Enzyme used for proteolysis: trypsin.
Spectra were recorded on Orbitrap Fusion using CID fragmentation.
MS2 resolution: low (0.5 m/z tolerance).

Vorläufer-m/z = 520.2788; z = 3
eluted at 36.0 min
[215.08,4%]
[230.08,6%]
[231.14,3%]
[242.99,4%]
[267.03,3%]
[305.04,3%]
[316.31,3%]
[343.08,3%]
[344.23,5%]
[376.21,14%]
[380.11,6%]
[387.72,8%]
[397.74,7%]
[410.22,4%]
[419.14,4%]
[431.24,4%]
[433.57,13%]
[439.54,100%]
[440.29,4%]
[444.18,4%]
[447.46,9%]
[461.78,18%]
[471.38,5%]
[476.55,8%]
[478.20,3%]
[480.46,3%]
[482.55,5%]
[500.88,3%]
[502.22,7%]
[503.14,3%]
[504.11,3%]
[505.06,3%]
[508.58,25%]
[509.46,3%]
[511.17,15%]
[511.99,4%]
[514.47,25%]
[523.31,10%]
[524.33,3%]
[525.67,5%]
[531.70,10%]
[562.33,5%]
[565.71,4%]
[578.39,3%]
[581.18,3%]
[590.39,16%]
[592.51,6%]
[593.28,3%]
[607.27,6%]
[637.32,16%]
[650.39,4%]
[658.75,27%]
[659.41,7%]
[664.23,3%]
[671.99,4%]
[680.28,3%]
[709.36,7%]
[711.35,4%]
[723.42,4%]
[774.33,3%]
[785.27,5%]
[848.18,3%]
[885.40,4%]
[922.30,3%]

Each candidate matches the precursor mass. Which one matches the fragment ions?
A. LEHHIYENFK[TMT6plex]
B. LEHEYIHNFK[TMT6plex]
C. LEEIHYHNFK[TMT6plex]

It's B: LEHEYIHNFK[TMT6plex]. Ion types: b and y; matched: 11 for A, 18 for B and 12 for C.

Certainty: 99%
Assigned peaks: a2 215.08, b2 242.99, y1 376.21, b3 380.11, y8^3+ 439.54, b7^2+ 461.78, precursor-18^3+ 514.47, y2 523.31, y2 13C 524.33, y7^2+ 590.39, y3 637.32, y8^2+ 658.75, y9^2+ 723.42, y4 774.33, b6 785.27, b7 922.30